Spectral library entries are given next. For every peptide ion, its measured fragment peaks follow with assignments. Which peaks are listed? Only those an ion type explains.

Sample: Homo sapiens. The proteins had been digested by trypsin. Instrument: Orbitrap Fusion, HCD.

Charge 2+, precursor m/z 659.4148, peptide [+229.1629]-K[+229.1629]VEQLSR
230.169;1000 [tag ion]
650.903;967 [parent-17^2]
175.118;775 [y1]
472.301;511 [b4^2]
503.289;304 [y4]
650.411;272 [parent-18^2]
815.532;213 [b3]
943.599;199 [b4]
587.435;187 [b1]
528.841;185 [b5^2]
572.356;130 [b6^2]
731.405;126 [y6]
1056.671;84 [b5]
559.431;69 [a1]
686.496;57 [b2]
Estimated confidence: 0.95

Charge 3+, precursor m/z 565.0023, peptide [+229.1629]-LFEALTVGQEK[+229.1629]
230.170;1000 [tag ion]
690.399;898 [b4]
376.275;501 [y1]
619.364;364 [b3]
505.317;295 [y2]
183.112;247 [int TV-18]
886.521;243 [b6-18]
803.486;228 [b5]
343.253;228 [b1]
120.080;211 [Imm-F]
771.462;205 [y5-18]
633.373;109 [y3]
904.522;106 [b6]
490.315;94 [b2]
315.259;92 [a1]
173.128;92 [int TV-28]
673.362;88 [y4-17]
789.469;79 [y5]
201.123;70 [int TV]
616.350;66 [y3-17]
662.407;55 [a4]
487.306;52 [y2-18]
591.368;50 [a3]
308.186;47 [y3-18^2]
Estimated confidence: 0.99

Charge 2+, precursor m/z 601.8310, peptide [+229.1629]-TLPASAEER
230.169;1000 [tag ion]
175.118;880 [y1]
331.216;765 [b1]
304.160;653 [y2]
759.360;619 [y7]
444.301;510 [b2]
899.503;241 [b7]
872.445;217 [y8]
303.222;208 [a1]
770.457;190 [b6]
158.092;185 [y1-17]
612.391;163 [b4]
416.307;160 [a2]
662.306;102 [y6]
287.134;100 [y2-17]
871.502;88 [a7]
592.823;77 [parent-18^2]
681.412;73 [b5-18]
426.289;70 [b2-18]
456.208;67 [int PASAE]
591.272;63 [y5]
256.129;60 [int PAS]
742.466;58 [a6]
169.097;57 [int PA]
752.452;56 [b6-18]
159.076;51 [int AS]
Estimated confidence: 0.99

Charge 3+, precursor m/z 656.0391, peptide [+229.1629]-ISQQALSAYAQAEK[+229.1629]
136.075;1000 [Imm-Y]
757.438;957 [b5]
576.354;851 [y3]
686.400;814 [b4]
343.704;797 [y4-18^2]
505.317;792 [y2]
376.275;590 [y1]
379.223;551 [y5-18^2]
230.169;516 [tag ion]
558.343;413 [b3]
704.410;392 [y4]
775.448;392 [y5]
1028.590;303 [b8]
870.528;267 [b6]
957.546;217 [b7]
939.533;211 [b7-18]
1010.570;204 [b8-18]
430.285;198 [b2]
343.254;180 [b1]
200.103;170 [int QA]
279.675;156 [y3-18^2]
235.107;145 [int AY]
938.513;137 [y6]
729.439;132 [a5]
183.112;130 [int LS-18]
207.113;129 [int AY-28]
740.414;106 [b5-17]
658.405;91 [a4]
487.310;79 [y2-18]
1191.641;78 [b9]
1096.575;75 [y8]
315.258;72 [a1]
201.123;50 [int LS]
530.345;47 [a3]
159.077;46 [int SA]
Estimated confidence: 0.99

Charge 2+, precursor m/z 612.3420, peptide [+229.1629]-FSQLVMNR
230.170;1000 [tag ion]
175.118;479 [y1]
592.327;356 [b3]
705.411;347 [b4]
120.080;225 [Imm-F]
804.485;200 [b5]
847.448;142 [y7]
272.134;120 [y2-17]
158.092;95 [y1-17]
377.232;93 [b1]
349.241;74 [a1]
603.831;62 [parent-17^2]
420.201;54 [y3]
564.329;52 [a3]
935.517;49 [b6]
289.161;44 [y2]
632.345;43 [y5]
403.174;42 [y3-17]
574.323;41 [b3-18]
464.266;39 [b2]
Estimated confidence: 0.99